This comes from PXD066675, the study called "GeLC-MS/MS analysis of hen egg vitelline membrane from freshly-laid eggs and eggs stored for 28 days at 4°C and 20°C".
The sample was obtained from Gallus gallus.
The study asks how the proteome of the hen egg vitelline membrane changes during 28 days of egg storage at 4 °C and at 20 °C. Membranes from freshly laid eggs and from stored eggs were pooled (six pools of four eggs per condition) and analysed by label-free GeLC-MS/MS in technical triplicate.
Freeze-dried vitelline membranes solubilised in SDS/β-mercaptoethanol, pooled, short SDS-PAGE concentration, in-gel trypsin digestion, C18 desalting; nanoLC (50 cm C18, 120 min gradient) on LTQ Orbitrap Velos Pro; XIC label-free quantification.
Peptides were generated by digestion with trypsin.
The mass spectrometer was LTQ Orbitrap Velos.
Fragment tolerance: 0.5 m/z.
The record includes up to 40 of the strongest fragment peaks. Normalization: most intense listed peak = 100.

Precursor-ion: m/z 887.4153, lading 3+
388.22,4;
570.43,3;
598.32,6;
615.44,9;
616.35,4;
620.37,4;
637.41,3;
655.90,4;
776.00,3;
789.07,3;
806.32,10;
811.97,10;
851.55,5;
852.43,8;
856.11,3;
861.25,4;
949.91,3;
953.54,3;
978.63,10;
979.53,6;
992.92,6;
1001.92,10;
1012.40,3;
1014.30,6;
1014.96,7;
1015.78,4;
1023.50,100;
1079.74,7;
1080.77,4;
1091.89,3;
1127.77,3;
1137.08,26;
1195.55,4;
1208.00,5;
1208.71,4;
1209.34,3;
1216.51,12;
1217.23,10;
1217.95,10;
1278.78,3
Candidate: NLC[Carbamidomethyl]NIPC[Carbamidomethyl]SALLSSDITASVNC[Carbamidomethyl]AKK, carrying an aluminium ion in place of three protons (+23.958 Da) at an undetermined site
Conf.: 0.40
Close rivals: n/a
Observed mass: 2659.224 Da
Explained peaks:
b3 388.22
b5-NH3 598.32
b5 615.44
b5 isotope 616.35
y5 620.37
y7 806.32
y22+++ 811.97
y16++ 851.55
y9 978.63
y9 isotope 979.53
y19++ 1023.50
y21++ 1137.08
y22++ 1217.23